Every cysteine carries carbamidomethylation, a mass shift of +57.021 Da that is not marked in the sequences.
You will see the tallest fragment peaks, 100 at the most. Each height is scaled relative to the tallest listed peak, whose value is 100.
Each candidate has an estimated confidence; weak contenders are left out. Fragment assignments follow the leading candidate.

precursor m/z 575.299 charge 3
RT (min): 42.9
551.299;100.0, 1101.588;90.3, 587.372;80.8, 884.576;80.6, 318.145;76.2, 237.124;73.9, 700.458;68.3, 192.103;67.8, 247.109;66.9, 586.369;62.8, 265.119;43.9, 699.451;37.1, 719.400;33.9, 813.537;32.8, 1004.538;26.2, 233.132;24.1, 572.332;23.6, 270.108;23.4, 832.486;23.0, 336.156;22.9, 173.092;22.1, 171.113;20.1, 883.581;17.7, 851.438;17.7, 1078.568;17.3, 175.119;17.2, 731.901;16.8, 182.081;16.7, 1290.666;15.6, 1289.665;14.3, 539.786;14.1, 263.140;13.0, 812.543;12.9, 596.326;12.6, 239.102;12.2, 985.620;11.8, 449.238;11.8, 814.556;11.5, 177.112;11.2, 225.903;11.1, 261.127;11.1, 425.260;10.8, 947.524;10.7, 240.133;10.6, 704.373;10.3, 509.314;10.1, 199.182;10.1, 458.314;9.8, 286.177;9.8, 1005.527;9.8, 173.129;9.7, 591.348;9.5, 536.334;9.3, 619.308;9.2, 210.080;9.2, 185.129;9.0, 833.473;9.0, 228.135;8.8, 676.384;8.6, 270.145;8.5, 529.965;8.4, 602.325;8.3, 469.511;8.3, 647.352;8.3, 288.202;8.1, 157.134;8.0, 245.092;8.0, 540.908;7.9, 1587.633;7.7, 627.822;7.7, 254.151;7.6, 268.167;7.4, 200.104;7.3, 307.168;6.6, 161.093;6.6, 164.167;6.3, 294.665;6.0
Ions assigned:
175.12 → y1
237.12 → a2
247.11 → b2-18
265.12 → b2
270.11 → int PGD
288.20 → y2
318.15 → b3-18
336.16 → b3
425.26 → y3
551.30 → y9^2
572.33 → y4
719.40 → y5
832.49 → y6
1004.54 → y8
1101.59 → y9
1289.67 → y11
1290.67 → y11 iso1
ID: YTAVSTPGDLFFHIR
Assignment confidence: 99%
Molecular formula: C81H118N20O22
Calculated mass: 1722.8730 Da
Intensity explained: 40%
Bond coverage: 11 of 14
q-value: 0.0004
Precursor neutral mass: 1722.875 Da
Order not fixed by the main ion series: Y1-T2, S5-T6, G8-D9
Another precursor seems to contribute: YTALIGALGLR (2+, m/z 574.35): b4 449.24, y6 586.37, y7 699.45, y8 812.54

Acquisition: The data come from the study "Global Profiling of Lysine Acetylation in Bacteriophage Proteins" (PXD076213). Enzyme: trypsin. MS instrument: Q Exactive HF | fragmentation: HCD.